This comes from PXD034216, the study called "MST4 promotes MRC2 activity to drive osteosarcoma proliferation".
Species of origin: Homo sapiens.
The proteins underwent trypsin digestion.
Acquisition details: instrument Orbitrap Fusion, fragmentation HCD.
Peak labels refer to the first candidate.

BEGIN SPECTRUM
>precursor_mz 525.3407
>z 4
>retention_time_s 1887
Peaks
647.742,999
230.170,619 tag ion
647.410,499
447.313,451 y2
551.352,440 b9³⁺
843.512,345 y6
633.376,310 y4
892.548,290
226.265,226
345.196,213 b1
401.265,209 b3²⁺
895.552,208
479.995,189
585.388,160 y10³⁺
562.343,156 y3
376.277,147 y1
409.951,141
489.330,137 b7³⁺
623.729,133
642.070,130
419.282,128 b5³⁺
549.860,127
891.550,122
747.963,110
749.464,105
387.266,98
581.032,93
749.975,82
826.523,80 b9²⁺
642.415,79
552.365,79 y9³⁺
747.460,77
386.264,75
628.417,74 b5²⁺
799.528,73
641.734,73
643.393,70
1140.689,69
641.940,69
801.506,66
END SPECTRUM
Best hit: (tmt)-DVK(tmt)PK(tmt)PIADAK(tmt)
Reliability: 99%
Not ruled out: -
Mass error: +0.2 ppm
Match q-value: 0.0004
Precursor neutral mass: 2097.334 Da
Stretches of unproven order: P4-K5, P6-I7